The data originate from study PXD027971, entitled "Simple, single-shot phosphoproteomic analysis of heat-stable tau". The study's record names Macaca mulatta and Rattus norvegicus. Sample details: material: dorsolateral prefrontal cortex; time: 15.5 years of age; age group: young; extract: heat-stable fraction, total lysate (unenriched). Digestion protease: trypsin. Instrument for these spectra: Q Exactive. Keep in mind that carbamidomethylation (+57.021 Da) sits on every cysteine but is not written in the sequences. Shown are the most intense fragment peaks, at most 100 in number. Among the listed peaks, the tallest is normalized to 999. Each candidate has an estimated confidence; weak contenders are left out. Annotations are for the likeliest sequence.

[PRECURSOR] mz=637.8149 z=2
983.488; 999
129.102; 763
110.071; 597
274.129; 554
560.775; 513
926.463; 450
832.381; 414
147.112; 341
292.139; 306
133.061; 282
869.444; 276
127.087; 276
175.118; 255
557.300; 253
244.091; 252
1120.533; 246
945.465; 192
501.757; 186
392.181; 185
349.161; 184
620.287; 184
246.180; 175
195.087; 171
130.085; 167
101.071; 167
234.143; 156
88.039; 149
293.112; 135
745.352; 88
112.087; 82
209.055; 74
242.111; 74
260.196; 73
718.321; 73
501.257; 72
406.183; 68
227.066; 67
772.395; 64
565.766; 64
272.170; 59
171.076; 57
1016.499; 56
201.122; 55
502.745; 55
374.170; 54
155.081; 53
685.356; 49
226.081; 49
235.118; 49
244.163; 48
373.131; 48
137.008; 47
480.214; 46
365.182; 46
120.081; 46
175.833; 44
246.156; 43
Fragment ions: 101.071: immonium Q; 110.071: immonium H; 112.087: immonium R-NH3; 127.087: a2; 155.081: b2; 175.118: y1; 195.087: int. HG; 235.118: int. PH; 242.111: int. GPS; 272.170: y2; 274.129: b3-H2O; 292.139: b3; 349.161: b4; 406.183: b5; 557.300: y5; 560.775: y11++; 685.356: y6; 718.321: b8; 772.395: y7; 869.444: y8; 926.463: y9; 983.488: y10; 1120.533: y11
Peptide candidates:
- GPHGGPSQPTSPR	99%
Modifications: none; Formula: C53H83N19O18; Theoretical neutral mass: 1273.6163 Da; Cleavages seen: 9 of 12; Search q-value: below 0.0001; Observed mass: 1273.615 Da